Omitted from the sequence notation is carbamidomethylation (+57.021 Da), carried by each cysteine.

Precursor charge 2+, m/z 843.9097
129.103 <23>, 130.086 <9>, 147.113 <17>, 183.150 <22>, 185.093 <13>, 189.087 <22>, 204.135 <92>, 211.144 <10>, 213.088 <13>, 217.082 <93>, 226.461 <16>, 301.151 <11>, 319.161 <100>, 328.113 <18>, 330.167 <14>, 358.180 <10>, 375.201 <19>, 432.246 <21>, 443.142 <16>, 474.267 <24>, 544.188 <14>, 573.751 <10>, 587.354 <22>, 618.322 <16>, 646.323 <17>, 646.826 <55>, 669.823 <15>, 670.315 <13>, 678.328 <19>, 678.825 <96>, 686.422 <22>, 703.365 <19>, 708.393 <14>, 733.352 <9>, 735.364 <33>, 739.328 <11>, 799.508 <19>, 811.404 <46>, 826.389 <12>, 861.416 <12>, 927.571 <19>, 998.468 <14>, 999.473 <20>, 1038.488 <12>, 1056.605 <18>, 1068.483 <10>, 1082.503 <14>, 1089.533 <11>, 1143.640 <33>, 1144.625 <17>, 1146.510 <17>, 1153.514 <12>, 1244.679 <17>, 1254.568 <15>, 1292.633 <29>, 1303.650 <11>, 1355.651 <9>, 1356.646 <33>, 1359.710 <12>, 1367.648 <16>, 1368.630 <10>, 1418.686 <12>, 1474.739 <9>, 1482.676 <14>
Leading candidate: DPDDTSEQLVIVAER (99%)
Mods: none
Calculated mass: 1685.8108 Da
Precursor mass error: -3.5 ppm
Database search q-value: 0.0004
Neutral mass: 1685.805 Da
Fragment annotation:
129.103 <23> none, 130.086 <9> none, 147.113 <17> none, 183.150 <22> none, 185.093 <13> a2, 189.087 <22> none, 204.135 <92> none, 211.144 <10> none, 213.088 <13> b2, 217.082 <93> none, 226.461 <16> none, 301.151 <11> none, 319.161 <100> none, 328.113 <18> b3, 330.167 <14> none, 358.180 <10> none, 375.201 <19> y3, 432.246 <21> none, 443.142 <16> b4, 474.267 <24> y4, 544.188 <14> b5, 573.751 <10> none, 587.354 <22> y5, 618.322 <16> none, 646.323 <17> none, 646.826 <55> none, 669.823 <15> none, 670.315 <13> none, 678.328 <19> none, 678.825 <96> none, 686.422 <22> y6, 703.365 <19> none, 708.393 <14> none, 733.352 <9> none, 735.364 <33> none, 739.328 <11> none, 799.508 <19> y7, 811.404 <46> none, 826.389 <12> none, 861.416 <12> none, 927.571 <19> y8, 998.468 <14> none, 999.473 <20> none, 1038.488 <12> none, 1056.605 <18> y9, 1068.483 <10> none, 1082.503 <14> none, 1089.533 <11> none, 1143.640 <33> y10, 1144.625 <17> none, 1146.510 <17> none, 1153.514 <12> none, 1244.679 <17> y11, 1254.568 <15> none, 1292.633 <29> none, 1303.650 <11> none, 1355.651 <9> none, 1356.646 <33> none, 1359.710 <12> y12, 1367.648 <16> none, 1368.630 <10> none, 1418.686 <12> none, 1474.739 <9> y13, 1482.676 <14> none

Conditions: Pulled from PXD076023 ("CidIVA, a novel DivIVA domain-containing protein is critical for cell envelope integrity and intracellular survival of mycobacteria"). The protease used was trypsin. Fragmentation: HCD; instrument: orbitrap.